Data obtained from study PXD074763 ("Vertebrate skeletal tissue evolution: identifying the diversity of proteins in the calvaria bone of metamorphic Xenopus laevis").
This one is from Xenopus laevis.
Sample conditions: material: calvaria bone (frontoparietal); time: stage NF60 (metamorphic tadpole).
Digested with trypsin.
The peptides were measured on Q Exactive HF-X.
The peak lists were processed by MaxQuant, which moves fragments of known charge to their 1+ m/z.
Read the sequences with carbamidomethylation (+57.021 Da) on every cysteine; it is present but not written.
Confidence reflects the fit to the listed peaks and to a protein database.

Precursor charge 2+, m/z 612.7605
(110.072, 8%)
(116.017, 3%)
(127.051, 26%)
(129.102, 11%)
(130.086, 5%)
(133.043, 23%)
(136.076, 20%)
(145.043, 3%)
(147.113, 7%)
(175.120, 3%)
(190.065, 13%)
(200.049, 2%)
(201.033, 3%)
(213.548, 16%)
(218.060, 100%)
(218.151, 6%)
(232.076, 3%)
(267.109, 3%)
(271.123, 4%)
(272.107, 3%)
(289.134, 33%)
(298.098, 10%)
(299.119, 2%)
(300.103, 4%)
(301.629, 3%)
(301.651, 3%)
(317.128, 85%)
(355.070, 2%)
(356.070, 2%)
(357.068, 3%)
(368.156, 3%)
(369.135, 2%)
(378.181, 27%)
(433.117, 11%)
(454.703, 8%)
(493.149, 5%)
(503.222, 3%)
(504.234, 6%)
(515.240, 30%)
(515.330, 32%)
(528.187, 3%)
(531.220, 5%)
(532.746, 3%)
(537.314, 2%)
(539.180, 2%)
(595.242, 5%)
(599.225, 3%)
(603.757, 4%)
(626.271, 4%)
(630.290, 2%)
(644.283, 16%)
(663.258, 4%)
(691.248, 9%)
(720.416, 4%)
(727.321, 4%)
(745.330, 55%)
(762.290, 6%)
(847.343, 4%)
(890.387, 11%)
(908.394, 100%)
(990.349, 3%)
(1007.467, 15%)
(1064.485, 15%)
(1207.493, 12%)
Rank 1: CGVYTEHCAK - almost certain, 99%
Precursor mass error: +0.1 ppm; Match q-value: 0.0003; Measured neutral mass: 1223.506 Da
Annotation:
110.072  immonium H
129.102  y1-H2O
130.086  y1-NH3
133.043  a1
136.076  immonium Y
147.113  y1
190.065  a2
200.049  b2-H2O
218.060  b2
218.151  y2
232.076  int CA
267.109  int EH
289.134  a3
298.098  int HC
299.119  b3-H2O
317.128  b3
368.156  int TEH
369.135  int HCA
378.181  y3
454.703  y7^2
504.234  y8^2
515.240  y4
528.187  int TEHC
531.220  int YTEH
532.746  y9^2
603.757  precursor-H2O^2
626.271  y5-H2O
644.283  y5
727.321  y6-H2O
745.330  y6
847.343  b7
890.387  y7-H2O
908.394  y7
1007.467  y8
1064.485  y9